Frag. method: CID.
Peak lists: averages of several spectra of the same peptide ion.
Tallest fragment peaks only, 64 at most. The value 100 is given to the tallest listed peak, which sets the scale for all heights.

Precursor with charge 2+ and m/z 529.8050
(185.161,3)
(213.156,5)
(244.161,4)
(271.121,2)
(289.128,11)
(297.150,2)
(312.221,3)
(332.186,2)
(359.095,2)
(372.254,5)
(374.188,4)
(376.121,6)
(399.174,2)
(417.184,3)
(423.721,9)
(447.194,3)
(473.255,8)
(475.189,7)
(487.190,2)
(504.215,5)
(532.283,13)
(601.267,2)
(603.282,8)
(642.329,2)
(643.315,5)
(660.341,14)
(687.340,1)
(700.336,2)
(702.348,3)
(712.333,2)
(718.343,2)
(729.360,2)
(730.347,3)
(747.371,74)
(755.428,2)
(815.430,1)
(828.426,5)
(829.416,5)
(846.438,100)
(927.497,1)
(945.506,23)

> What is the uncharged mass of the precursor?
Neutral mass = 2 × (m/z − 1.00728) = 1057.595 Da.

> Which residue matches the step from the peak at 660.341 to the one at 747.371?
The interval measures 87.030 and matches serine (S), residue mass 87.032.

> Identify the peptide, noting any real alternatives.
IVVSQC(cam)KPK (prob. 0.99)

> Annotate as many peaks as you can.
a2 = 185.161, b2 = 213.156, y2 = 244.161, int. C(cam)K = 289.128, b3 = 312.221, y3 = 372.254, y6^2 = 374.188, int. SQC(cam) = 376.121, int. QC(cam)K = 417.184, y7^2 = 423.721, y8^2 = 473.255, int. VSQC(cam) = 475.189, int. SQC(cam)K = 504.215, y4 = 532.283, y5-NH3 = 643.315, y5 = 660.341, b6 = 687.340, y6-H2O = 729.360, y6-NH3 = 730.347, y6 = 747.371, b7 = 815.430, y7-H2O = 828.426, y7-NH3 = 829.416, y7 = 846.438, y8-H2O = 927.497, y8 = 945.506

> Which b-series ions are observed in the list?
b2, b3, b6 and b7.